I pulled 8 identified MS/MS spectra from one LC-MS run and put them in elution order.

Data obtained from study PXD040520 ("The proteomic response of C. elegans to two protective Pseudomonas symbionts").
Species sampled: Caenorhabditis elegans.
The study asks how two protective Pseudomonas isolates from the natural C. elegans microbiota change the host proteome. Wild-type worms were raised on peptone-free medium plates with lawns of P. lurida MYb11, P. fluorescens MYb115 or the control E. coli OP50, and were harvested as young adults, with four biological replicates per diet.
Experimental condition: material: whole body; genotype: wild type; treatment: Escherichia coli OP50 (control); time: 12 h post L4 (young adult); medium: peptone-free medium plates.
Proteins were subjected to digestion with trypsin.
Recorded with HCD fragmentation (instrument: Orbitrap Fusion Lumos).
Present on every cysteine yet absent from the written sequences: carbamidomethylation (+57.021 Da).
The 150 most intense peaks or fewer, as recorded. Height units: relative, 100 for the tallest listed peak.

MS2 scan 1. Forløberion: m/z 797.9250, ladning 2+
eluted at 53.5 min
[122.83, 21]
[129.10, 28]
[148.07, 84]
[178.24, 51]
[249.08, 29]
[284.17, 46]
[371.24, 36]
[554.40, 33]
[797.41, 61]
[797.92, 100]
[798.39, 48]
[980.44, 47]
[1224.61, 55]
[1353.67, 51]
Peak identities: 129.10 -> y1-H2O; 284.17 -> y2; 371.24 -> b3; 1224.61 -> y10; 1353.67 -> y11
Proposed peptide: IKEVQQLVDEEHK (confidence 0.90)
Modified residues: none
Molecular formula: C69H115N19O24
Explained intensity: 31%
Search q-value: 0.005
Order not shown by the fragments: I1-K2, V4-E11, H12-K13

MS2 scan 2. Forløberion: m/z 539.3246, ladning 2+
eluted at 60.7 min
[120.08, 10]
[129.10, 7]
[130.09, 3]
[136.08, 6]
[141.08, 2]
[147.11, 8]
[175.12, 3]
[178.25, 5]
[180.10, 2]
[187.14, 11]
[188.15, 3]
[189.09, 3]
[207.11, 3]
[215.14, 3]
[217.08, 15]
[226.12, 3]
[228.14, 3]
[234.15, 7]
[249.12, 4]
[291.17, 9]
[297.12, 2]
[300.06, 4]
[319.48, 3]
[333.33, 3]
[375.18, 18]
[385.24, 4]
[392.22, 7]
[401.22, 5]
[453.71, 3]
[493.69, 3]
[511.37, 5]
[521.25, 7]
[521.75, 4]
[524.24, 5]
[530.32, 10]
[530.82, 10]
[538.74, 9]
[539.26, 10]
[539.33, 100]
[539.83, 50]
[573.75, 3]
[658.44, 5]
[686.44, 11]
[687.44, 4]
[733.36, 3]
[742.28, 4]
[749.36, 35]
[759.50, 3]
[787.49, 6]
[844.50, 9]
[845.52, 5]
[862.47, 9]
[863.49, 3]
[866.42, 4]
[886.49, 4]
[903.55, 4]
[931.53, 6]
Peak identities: 120.08 -> imm F; 129.10 -> y1-H2O; 130.09 -> y1-NH3; 147.11 -> y1; 234.15 -> y2; 291.17 -> y3; 375.18 -> y4-NH3; 385.24 -> b7-H2O++; 392.22 -> y4; 530.32 -> prec-H2O++; 530.82 -> prec-NH3++; 539.33 -> prec++; 539.83 -> prec++ 13C; 658.44 -> a6; 686.44 -> b6; 687.44 -> b6 13C; 759.50 -> a7; 787.49 -> b7; 844.50 -> b8; 931.53 -> b9
Proposed peptide: RVVALFTGSK (confidence 0.90)
Modified residues: none
Molecular formula: C49H84N14O13
Explained intensity: 58%
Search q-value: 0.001
Order not shown by the fragments: R1-F6

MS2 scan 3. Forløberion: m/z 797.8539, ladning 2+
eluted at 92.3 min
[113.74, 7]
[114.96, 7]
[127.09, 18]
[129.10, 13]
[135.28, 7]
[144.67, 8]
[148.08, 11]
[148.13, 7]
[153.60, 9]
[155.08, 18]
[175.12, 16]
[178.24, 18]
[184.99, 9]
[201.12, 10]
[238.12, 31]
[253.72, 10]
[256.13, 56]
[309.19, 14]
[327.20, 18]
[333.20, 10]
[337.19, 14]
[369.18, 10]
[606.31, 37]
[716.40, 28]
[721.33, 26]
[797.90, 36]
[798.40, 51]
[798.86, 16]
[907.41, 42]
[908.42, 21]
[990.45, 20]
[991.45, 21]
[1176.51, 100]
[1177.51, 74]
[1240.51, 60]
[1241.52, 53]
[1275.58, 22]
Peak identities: 127.09 -> a2; 155.08 -> b2; 175.12 -> y1; 201.12 -> internal-TV; 238.12 -> b3-H2O; 256.13 -> b3; 337.19 -> b4-H2O; 606.31 -> y5; 721.33 -> y6; 907.41 -> y7; 908.42 -> y7 13C; 990.45 -> y8-CH4SO; 991.45 -> y8-CH4SO 13C; 1176.51 -> y10-CH4SO; 1177.51 -> y10-CH4SO 13C; 1240.51 -> y10; 1241.52 -> y10 13C; 1275.58 -> y11-CH4SO
Proposed peptide: GPTVGEM[Oxidation]WDCASLR (confidence 0.99)
Modified residues: oxidation on M7
Molecular formula: C66H103N19O23S2
Explained intensity: 69%
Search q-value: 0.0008
Order not shown by the fragments: G1-P2, G5-M7, C10-L13

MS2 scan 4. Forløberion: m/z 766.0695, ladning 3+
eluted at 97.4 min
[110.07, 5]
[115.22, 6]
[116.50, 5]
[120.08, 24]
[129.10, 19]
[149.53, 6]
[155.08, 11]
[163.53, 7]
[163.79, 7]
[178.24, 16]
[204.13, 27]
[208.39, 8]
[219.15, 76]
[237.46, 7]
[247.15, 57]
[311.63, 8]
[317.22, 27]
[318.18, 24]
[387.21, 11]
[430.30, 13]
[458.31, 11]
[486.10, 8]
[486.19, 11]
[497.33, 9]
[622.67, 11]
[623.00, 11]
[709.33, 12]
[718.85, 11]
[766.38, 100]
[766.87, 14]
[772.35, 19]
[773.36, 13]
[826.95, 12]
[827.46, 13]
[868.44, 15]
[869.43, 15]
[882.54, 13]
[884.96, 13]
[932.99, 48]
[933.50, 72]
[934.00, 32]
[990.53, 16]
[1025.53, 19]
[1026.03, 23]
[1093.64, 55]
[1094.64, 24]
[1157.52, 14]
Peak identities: 120.08 -> imm F; 129.10 -> y1-H2O; 204.13 -> y2; 219.15 -> a2; 247.15 -> b2; 317.22 -> y3; 318.18 -> b3; 430.30 -> y4; 486.19 -> internal-PDGSE; 826.95 -> y16++; 827.46 -> y16++ 13C; 882.54 -> y8; 932.99 -> y18++; 933.50 -> y18++ 13C; 934.00 -> y18++ 13C2; 1025.53 -> y20++; 1026.03 -> y20++ 13C; 1093.64 -> y10; 1094.64 -> y10 13C
Proposed peptide: VFANPDGSEGTKPNPQNLLIGK (confidence 0.90)
Modified residues: none
Molecular formula: C101H162N28O33
Explained intensity: 60%
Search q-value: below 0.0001
Order not shown by the fragments: V1-F2, P5-D6, G7-K12, P13-N14, P15-L18, G21-K22

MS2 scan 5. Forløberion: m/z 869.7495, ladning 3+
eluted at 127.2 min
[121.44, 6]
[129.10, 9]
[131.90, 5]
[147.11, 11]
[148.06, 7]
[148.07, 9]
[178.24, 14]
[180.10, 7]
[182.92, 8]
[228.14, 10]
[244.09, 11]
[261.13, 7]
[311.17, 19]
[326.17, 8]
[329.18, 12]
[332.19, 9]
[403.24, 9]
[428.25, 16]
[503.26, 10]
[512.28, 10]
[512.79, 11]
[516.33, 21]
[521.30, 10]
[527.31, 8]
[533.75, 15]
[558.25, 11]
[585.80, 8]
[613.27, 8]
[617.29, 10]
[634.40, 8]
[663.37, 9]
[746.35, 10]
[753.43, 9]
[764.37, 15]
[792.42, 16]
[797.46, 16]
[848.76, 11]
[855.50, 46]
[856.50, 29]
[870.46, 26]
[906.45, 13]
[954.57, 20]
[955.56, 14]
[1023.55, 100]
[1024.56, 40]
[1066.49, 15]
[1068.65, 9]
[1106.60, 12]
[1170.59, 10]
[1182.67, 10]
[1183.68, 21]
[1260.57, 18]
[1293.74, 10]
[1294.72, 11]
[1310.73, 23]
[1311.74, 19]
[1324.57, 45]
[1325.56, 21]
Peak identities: 129.10 -> y1-H2O; 147.11 -> y1; 228.14 -> internal-LN; 244.09 -> internal-EN; 261.13 -> internal-IM[Oxidation]; 332.19 -> b5++; 403.24 -> b3; 503.26 -> internal-PEYL; 512.28 -> y8++; 516.33 -> b4; 521.30 -> y4; 533.75 -> b8++; 585.80 -> y9++; 617.29 -> internal-PEYLN; 634.40 -> y5; 663.37 -> b5; 792.42 -> b6; 797.46 -> y6; 906.45 -> b7; 1023.55 -> y8; 1024.56 -> y8 13C; 1066.49 -> b8; 1106.60 -> y9-CH4SO; 1170.59 -> y9; 1260.57 -> b10-CH4SO; 1324.57 -> b10; 1325.56 -> b10 13C
Proposed peptide: RVFIM[Oxidation]ENCEELM[Oxidation]PEYLNFIK (confidence 0.99)
Modified residues: oxidation on M5 and oxidation on M12
Molecular formula: C116H179N27O35S3
Explained intensity: 52%
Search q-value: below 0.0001
Order not shown by the fragments: R1-F3, P13-E14, N17-I19
Probable second peptide in the scan: ISQVQDIVPALELANK (2+), giving 329.18 -> b3; 428.25 -> b4; 855.50 -> y8; 954.57 -> y9; 1182.67 -> y11; 1310.73 -> y12

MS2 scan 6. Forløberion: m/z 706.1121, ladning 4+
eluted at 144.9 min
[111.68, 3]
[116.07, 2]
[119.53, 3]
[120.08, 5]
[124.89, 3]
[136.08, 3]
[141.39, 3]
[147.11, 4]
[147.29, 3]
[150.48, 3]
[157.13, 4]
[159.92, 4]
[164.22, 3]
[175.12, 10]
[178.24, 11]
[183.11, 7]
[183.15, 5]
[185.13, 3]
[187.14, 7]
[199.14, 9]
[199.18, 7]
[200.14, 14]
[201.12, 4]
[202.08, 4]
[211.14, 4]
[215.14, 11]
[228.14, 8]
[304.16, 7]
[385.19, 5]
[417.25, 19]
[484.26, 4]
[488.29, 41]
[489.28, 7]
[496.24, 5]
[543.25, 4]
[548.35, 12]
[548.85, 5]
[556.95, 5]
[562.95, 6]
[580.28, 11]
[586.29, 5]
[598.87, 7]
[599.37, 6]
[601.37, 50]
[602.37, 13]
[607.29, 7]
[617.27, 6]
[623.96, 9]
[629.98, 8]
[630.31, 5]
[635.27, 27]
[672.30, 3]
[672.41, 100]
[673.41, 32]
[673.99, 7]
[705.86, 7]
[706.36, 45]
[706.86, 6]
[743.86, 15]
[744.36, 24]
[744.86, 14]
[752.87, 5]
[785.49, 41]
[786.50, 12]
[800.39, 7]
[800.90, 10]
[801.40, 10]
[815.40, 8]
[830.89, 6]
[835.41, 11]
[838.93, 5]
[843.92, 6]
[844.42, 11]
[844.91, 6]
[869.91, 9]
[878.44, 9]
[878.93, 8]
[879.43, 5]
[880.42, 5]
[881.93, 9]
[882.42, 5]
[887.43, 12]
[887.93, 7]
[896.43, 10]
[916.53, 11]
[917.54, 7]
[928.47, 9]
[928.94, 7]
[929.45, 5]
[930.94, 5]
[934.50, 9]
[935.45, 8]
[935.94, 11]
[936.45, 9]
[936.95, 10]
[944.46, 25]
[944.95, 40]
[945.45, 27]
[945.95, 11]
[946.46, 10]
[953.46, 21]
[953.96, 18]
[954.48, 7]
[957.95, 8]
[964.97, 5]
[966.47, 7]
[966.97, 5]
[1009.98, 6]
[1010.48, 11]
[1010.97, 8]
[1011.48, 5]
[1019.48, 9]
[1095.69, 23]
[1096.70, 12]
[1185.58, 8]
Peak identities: 120.08 -> imm F; 157.13 -> internal-LA-CO; 175.12 -> y1; 183.11 -> internal-LS-H2O; 185.13 -> internal-LA; 200.14 -> a2; 201.12 -> internal-LS; 202.08 -> internal-SN; 228.14 -> b2; 304.16 -> y2; 417.25 -> y3; 488.29 -> y4; 489.28 -> y4 13C; 601.37 -> y5; 602.37 -> y5 13C; 672.30 -> b6-H2O; 672.41 -> y6; 673.41 -> y6 13C; 743.86 -> b14-H2O++; 744.36 -> b14-NH3++; 744.86 -> b14-NH3++ 13C; 752.87 -> b14++; 785.49 -> y7; 786.50 -> y7 13C; 800.90 -> b15-NH3++; 801.40 -> b15-NH3++ 13C; 843.92 -> b16-H2O++; 844.42 -> b16-H2O++ 13C; 887.43 -> b17-H2O++; 887.93 -> b17-H2O++ 13C; 916.53 -> y8; 917.54 -> y8 13C; 944.46 -> b18-H2O++; 944.95 -> b18-NH3++; 945.45 -> b18-NH3++ 13C; 953.46 -> b18++; 953.96 -> b18++ 13C; 1009.98 -> b19-H2O++; 1010.48 -> b19-NH3++; 1010.97 -> b19-NH3++ 13C
Proposed peptide: QVADEFGVHVHGIDLSSNMLAIALER (confidence 0.90)
Modified residues: none
Molecular formula: C123H197N35O39S
Explained intensity: 54%
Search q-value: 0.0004
Order not shown by the fragments: Q1-V2, A3-D14, L15-N18

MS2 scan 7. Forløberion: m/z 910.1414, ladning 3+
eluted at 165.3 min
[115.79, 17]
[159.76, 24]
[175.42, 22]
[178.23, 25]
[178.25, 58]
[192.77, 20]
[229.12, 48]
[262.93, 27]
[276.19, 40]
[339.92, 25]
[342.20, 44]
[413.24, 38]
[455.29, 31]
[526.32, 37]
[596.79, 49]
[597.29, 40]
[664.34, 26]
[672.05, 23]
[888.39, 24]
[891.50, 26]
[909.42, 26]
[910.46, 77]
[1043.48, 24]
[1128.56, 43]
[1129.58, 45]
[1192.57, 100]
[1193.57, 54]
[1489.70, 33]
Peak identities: 229.12 -> b2; 342.20 -> b3; 413.24 -> internal-AILD; 455.29 -> b4; 526.32 -> b5; 596.79 -> y11++; 597.29 -> y11++ 13C; 664.34 -> y6; 1128.56 -> y22-H2O++; 1192.57 -> y11; 1193.57 -> y11 13C; 1489.70 -> y14
Proposed peptide: DILIAILDTGVDPSLPGM[Oxidation]QVTTTGER (confidence 0.90)
Modified residues: oxidation on M18
Molecular formula: C117H198N30O42S
Explained intensity: 52%
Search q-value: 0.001
Order not shown by the fragments: D1-I2, I6-D12, P13-L15, P16-V20, T21-R26

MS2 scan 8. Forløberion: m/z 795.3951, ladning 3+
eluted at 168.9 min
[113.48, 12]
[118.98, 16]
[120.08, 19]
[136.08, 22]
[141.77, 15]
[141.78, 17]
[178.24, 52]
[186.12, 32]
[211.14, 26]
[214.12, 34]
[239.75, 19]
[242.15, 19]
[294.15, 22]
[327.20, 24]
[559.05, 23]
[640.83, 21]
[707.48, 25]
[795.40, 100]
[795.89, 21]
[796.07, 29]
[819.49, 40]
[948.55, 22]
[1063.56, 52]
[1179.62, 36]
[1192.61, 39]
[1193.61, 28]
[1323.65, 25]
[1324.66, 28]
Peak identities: 120.08 -> imm F; 186.12 -> a2; 214.12 -> b2; 242.15 -> internal-IQ; 327.20 -> b3; 795.40 -> prec+++; 819.49 -> y7; 948.55 -> y8; 1063.56 -> y9; 1192.61 -> y10; 1193.61 -> y10 13C; 1323.65 -> y11; 1324.66 -> y11 13C
Proposed peptide: NVIQSFSEGVMEDEGLFELLK (confidence 0.90)
Modified residues: none
Molecular formula: C106H166N24O36S
Explained intensity: 56%
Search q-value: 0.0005
Order not shown by the fragments: N1-V2, Q4-V10, G15-K21